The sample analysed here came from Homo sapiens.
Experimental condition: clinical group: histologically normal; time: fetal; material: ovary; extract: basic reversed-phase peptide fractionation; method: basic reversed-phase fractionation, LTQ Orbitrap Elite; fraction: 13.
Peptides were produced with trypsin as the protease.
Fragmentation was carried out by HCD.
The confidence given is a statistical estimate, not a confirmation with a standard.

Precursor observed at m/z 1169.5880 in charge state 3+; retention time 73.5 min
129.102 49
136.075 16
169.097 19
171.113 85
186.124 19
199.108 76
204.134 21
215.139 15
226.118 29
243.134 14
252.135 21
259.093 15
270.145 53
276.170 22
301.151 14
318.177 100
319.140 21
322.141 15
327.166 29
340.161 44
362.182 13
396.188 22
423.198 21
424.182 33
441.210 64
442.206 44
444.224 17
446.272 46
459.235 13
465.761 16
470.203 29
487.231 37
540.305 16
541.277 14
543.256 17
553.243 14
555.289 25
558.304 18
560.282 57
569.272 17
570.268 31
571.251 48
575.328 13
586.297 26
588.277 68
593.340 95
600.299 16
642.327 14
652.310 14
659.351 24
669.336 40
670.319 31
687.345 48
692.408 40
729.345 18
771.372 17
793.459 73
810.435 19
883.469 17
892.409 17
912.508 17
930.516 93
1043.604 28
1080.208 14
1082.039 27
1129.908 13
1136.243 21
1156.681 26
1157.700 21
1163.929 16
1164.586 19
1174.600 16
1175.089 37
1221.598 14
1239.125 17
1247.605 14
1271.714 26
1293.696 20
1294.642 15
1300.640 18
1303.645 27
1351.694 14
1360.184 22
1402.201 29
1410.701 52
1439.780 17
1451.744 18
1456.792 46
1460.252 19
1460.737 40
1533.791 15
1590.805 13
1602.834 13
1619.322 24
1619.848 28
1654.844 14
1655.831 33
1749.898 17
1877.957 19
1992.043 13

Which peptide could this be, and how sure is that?
TPAGNFVTLEEGKGDLEEYGQDLLHTVFKNGK 99%

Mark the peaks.
129.102 is y(1)-H2O, 136.075 is Y immonium, 169.097 is internal PA, 171.113 is a(2), 186.124 is y(2)-H2O, 199.108 is b(2), 204.134 is y(2), 215.139 is internal TL, 226.118 is internal PAG, 243.134 is internal LE, 252.135 is b(3)-H2O, 259.093 is internal EE, 270.145 is b(3), 276.170 is internal FK, 301.151 is y(3)-NH3, 318.177 is y(3), 319.140 is internal GNF, 327.166 is b(4), 340.161 is internal PAGN, 423.198 is b(5)-H2O, 424.182 is b(5)-NH3, 441.210 is b(5), 446.272 is y(4), 465.761 is y(8)²⁺, 487.231 is internal PAGNF, 560.282 is a(6), 570.268 is b(6)-H2O, 571.251 is b(6)-NH3, 586.297 is internal PAGNFV, 588.277 is b(6), 593.340 is y(5), 659.351 is a(7), 669.336 is b(7)-H2O, 670.319 is b(7)-NH3, 687.345 is b(7), 692.408 is y(6), 771.372 is b(8)-NH3, 793.459 is y(7), 810.435 is y(14)²⁺, 883.469 is b(9)-H2O, 912.508 is y(8)-H2O, 930.516 is y(8), 1043.604 is y(9), 1082.039 is y(19)²⁺, 1156.681 is y(10), 1174.600 is y(21)²⁺, 1239.125 is y(22)²⁺, 1271.714 is y(11), 1294.642 is y(23)-H2O²⁺, 1303.645 is y(23)²⁺, 1360.184 is y(24)²⁺, 1402.201 is y(25)-NH3²⁺, 1410.701 is y(25)²⁺, 1439.780 is y(13)-NH3, 1451.744 is y(26)-NH3²⁺, 1456.792 is y(13), 1460.252 is y(26)²⁺, 1533.791 is y(27)²⁺, 1590.805 is y(28)²⁺, 1602.834 is y(14)-NH3, 1619.322 is y(29)²⁺, 1619.848 is y(14), 1654.844 is y(30)²⁺, 1877.957 is y(16)

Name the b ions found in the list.
b2, b3, b4, b5, b6 and b7.

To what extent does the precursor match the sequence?
The deviation from the calculated m/z of 1169.5861 is +1.6 ppm.

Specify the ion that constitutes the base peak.
Ion: y(3). m/z: 318.177. Corresponds to the last 3 residues (NGK), charge 1+.

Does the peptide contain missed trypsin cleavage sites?
2, located after K13 and K29.